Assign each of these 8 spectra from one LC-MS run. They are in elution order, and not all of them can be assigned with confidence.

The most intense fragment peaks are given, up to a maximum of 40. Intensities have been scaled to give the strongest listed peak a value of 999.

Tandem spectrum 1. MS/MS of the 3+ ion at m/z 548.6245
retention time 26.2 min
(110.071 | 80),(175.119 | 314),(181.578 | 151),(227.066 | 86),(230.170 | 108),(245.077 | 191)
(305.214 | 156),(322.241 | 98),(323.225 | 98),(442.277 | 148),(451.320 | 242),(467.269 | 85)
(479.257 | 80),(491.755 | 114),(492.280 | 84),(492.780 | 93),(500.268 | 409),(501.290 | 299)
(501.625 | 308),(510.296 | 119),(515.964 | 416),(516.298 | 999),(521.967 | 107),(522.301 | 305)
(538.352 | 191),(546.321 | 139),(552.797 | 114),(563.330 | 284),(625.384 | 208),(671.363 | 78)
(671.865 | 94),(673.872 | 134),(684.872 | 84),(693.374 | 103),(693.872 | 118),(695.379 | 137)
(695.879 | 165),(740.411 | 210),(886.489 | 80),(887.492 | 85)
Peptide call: [+304.2071]-TS[+79.9663]APPSRPPPPR
Estimated confidence: 60%
Close rivals: [+304.2071]-T[+79.9663]SAPPSRPPPPR, probability 30%
The peaks do not settle the modification site.
Source protein: Bridging integrator 2 (Bin2, D3Z6Q9) | Taxon: Mus musculus
Annotated peaks under the best match:
175.119 y_1
563.330 y_5
886.489 y_8-NH3
546.321 b_3-H3PO4
492.280 b_7-H3PO4²⁺
515.964 prec-H3PO4³⁺
305.214 intact tag
492.780 b_7-H3PO4²⁺ iso1
887.492 y_8-NH3 iso1

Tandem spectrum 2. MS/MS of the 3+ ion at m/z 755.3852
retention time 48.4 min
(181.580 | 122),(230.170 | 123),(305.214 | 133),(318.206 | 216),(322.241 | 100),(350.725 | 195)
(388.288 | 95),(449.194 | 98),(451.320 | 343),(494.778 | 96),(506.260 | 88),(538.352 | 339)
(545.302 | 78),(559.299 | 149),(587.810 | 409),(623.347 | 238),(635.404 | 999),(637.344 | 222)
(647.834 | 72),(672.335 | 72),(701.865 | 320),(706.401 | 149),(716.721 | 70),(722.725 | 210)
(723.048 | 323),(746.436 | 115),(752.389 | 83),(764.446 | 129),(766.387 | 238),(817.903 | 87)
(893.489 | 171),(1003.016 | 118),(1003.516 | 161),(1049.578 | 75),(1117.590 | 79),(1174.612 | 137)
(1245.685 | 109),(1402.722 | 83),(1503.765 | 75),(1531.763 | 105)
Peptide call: [+304.2071]-RGIS[+79.9663]SSNEGVEEPSK[+304.2071]
Estimated confidence: 90%
Chemical formula: C79[13C]14H157N22[15N]4O36P | Mass error: -0.2 ppm | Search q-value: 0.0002 | Source protein: CDKN2A-interacting protein (Cdkn2aip, Q8BI72) | Taxon: Mus musculus
Annotated peaks:
451.320 y_1
538.352 y_2
635.404 y_3
318.206 y_3²⁺
764.446 y_4
893.489 y_5
1049.578 y_7
746.436 y_4-H2O
350.725 b_4-H3PO4²⁺
494.778 b_7-H3PO4²⁺
1117.590 b_8-H3PO4
559.299 b_8-H3PO4²⁺
1174.612 b_9-H3PO4
587.810 b_9-H3PO4²⁺
637.344 b_10-H3PO4²⁺
1402.722 b_11-H3PO4
701.865 b_11-H3PO4²⁺
1531.763 b_12-H3PO4
766.387 b_12-H3PO4²⁺
722.725 prec-H3PO4³⁺
305.214 intact tag

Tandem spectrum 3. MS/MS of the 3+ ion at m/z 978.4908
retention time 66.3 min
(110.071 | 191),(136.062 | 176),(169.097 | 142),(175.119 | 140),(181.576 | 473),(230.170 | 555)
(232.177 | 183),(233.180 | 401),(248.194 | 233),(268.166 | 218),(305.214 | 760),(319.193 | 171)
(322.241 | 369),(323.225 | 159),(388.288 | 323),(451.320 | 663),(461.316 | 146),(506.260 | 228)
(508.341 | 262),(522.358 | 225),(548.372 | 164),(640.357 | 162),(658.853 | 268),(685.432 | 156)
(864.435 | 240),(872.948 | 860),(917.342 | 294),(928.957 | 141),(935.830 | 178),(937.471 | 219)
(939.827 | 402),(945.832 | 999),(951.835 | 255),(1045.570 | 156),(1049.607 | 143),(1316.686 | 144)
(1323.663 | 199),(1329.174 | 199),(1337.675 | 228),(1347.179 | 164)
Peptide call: [+304.2071]-RQAQQERDELADEIANSS[+79.9663]GK[+304.2071]
Estimated confidence: 55%
Close rivals: [+304.2071]-RQAQQERDELADEIANS[+79.9663]SGK[+304.2071], probability 35%
The peaks do not settle the modification site.
Source protein: Myosin-9 (Myh9, Q8VDD5) | Taxon: Mus musculus
Annotated peaks under the best match:
451.320 y_1
508.341 y_2
461.316 b_1
1045.570 b_6
658.853 b_8²⁺
872.948 b_12²⁺
937.471 b_13²⁺
864.435 b_12-NH3²⁺
928.957 b_13-NH3²⁺
945.832 prec-H3PO4³⁺
305.214 intact tag

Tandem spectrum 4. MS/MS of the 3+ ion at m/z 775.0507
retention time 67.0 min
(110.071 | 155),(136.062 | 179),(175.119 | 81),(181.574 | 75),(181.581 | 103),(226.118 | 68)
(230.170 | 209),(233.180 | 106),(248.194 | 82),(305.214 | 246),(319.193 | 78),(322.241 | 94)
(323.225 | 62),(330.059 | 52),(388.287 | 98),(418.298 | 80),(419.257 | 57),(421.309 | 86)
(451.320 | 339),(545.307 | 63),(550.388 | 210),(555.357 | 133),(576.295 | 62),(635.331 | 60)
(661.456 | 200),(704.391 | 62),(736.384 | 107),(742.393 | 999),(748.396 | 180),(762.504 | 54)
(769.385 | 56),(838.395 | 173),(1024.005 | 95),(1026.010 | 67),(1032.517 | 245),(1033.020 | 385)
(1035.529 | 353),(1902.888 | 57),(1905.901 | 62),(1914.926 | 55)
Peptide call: [+304.2071]-NSENS[+79.9663]SAERDLADVK[+304.2071]
Estimated confidence: 80%
Close rivals: [+304.2071]-NSENSS[+79.9663]AERDLADVK[+304.2071], probability 5%; something unlisted, probability 15%
The peaks do not settle the modification site.
Annotated peaks under the best match:
451.320 y_1
550.388 y_2
704.391 y_10²⁺
419.257 b_1
635.331 b_3
838.395 b_13-H3PO4²⁺
742.393 prec-H3PO4³⁺
305.214 intact tag

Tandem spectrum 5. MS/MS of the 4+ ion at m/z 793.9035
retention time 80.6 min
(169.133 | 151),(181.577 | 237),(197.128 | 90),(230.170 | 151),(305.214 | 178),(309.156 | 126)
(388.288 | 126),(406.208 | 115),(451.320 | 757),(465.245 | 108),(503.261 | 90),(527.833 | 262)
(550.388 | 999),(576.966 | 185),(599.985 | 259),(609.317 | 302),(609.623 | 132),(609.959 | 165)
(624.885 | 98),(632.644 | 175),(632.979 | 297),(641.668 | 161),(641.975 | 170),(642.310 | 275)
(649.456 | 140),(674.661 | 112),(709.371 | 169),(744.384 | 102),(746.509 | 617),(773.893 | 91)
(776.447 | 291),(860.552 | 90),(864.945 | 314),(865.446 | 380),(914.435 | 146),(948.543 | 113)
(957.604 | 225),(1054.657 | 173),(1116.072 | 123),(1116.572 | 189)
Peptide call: [+304.2071]-TGIRTDS[+79.9663]REDEIS[+79.9663]PPPPNPVVK[+304.2071]
Estimated confidence: 90%
Close rivals: [+304.2071]-T[+79.9663]GIRTDSREDEIS[+79.9663]PPPPNPVVK[+304.2071], probability 5%
The peaks do not settle the modification site.
Chemical formula: C119[13C]14H222N32[15N]4O48P2 | Mass error: -0.5 ppm | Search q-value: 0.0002 | Source protein: cAMP-dependent protein kinase type I-alpha regulatory subunit (Prkar1a, Q9DBC7) | Taxon: Mus musculus
Annotated peaks under the best match:
451.320 y_1
550.388 y_2
649.456 y_3
746.509 y_4
860.552 y_5
957.604 y_6
1054.657 y_7
527.833 y_7²⁺
624.885 y_9²⁺
948.543 b_6
709.371 b_10-H3PO4²⁺
773.893 b_11-H3PO4²⁺
169.133 int PV-CO
197.128 int PV
309.156 int PPN
406.208 int PPPN
503.261 int PPPPN
305.214 intact tag

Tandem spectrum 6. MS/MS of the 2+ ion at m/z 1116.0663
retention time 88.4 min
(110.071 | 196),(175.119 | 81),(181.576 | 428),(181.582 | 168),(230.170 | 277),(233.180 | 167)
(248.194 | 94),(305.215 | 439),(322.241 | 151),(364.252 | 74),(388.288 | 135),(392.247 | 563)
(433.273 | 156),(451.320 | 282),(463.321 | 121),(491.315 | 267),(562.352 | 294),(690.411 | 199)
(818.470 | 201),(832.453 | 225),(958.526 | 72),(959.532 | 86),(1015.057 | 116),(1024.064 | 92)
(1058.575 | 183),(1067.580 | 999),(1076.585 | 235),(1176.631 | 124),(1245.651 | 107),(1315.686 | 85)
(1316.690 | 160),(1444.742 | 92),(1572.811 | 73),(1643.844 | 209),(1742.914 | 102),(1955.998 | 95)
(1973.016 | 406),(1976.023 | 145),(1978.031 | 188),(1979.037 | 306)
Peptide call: [+304.2071]-SVAQQAS[+79.9663]LTEQRLTVES
Estimated confidence: 75%
Close rivals: [+304.2071]-SVAQQASLT[+79.9663]EQRLTVES, probability 15%
The peaks do not settle the modification site.
Source protein: Rap1 GTPase-GDP dissociation stimulator 1 (Rap1gds1, E9Q912) | Taxon: Mus musculus
Annotated peaks under the best match:
832.453 y_7
392.247 b_1
491.315 b_2
562.352 b_3
690.411 b_4
818.470 b_5
1315.686 y_12-H3PO4
958.526 b_7-H3PO4
1979.037 b_15-H2O
364.252 a_1
463.321 a_2
305.215 intact tag
959.532 b_7-H3PO4 iso1

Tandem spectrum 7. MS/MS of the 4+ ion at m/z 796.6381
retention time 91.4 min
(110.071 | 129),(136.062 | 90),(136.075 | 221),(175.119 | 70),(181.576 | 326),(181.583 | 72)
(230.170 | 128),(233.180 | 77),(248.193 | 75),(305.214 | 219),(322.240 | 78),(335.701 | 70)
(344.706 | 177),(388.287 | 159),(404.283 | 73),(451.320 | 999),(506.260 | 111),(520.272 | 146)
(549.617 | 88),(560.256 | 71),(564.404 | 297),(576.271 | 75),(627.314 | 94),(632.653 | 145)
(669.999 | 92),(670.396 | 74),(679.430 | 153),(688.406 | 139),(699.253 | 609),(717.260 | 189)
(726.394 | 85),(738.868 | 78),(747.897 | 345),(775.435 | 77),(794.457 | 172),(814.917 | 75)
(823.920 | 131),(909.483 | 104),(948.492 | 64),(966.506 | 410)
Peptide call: [+304.2071]-RGTS[+79.9663]PRPPEGGLGYS[+79.9663]QLGDDDLK[+304.2071]
Estimated confidence: 45%
Close rivals: [+304.2071]-RGTS[+79.9663]PRPPEGGLGY[+79.9663]SQLGDDDLK[+304.2071], probability 40%; something unlisted, probability 15%
The peaks do not settle the modification site.
Source protein: Cyclin-dependent kinase 11B (Cdk11b, P24788) | Taxon: Mus musculus
Annotated peaks under the best match:
451.320 y_1
564.404 y_2
679.430 y_3
794.457 y_4
909.483 y_5
966.506 y_6
520.272 b_6²⁺
738.868 b_11²⁺
823.920 b_13²⁺
549.617 b_13³⁺
948.492 y_6-H2O
688.406 b_4-H3PO4
344.706 b_4-H3PO4²⁺
814.917 b_13-H2O²⁺
136.075 Imm-Y
305.214 intact tag

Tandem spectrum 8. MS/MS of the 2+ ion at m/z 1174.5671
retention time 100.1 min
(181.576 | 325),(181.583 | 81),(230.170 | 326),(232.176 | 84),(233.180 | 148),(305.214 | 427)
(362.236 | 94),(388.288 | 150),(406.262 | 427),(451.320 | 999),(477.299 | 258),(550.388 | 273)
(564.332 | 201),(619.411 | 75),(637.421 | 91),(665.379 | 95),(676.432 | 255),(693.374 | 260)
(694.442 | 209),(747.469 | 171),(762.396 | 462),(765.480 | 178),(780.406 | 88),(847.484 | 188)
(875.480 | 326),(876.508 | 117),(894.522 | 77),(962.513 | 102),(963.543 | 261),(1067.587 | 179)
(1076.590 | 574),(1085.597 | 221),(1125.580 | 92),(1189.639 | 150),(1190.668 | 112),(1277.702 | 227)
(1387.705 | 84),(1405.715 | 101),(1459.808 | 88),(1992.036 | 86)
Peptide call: [+304.2071]-TASESIS[+79.9663]NLS[+79.9663]EAGSVK[+304.2071]
Estimated confidence: 55%
Close rivals: [+304.2071]-TASES[+79.9663]ISNLS[+79.9663]EAGSVK[+304.2071], probability 45%
The peaks do not settle the modification site.
Source protein: CAP-Gly domain-containing linker protein 1 (Clip1, Q922J3) | Taxon: Mus musculus
Annotated peaks under the best match:
451.320 y_1
550.388 y_2
637.421 y_3
694.442 y_4
765.480 y_5
894.522 y_6
406.262 b_1
477.299 b_2
564.332 b_3
693.374 b_4
780.406 b_5
619.411 y_3-H2O
676.432 y_4-H2O
747.469 y_5-H2O
876.508 y_6-H2O
963.543 y_7-H3PO4
1190.668 y_9-H3PO4
762.396 b_5-H2O
875.480 b_6-H2O
962.513 b_7-H3PO4
1189.639 b_9-H3PO4
665.379 a_4
1125.580 prec-H3PO4²⁺
305.214 intact tag

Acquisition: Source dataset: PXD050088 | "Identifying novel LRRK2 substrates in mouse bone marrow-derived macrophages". Sample: Mus musculus. The study asks how the Parkinson's disease-linked LRRK2 G2019S variant, and a kinase-dead D1994A mutant, change LRRK2 substrate phosphorylation in mouse bone marrow-derived macrophages after lysosomal damage. Wild-type and mutant macrophages, untreated or treated with LLOMe, were compared by TMTpro 16-plex proteomics and phosphoproteomics with four replicates per condition. The sample: material: bone marrow-derived macrophages. Proteins were cut into peptides with trypsin. Instrument used: Orbitrap Eclipse. Fragmentation used: HCD.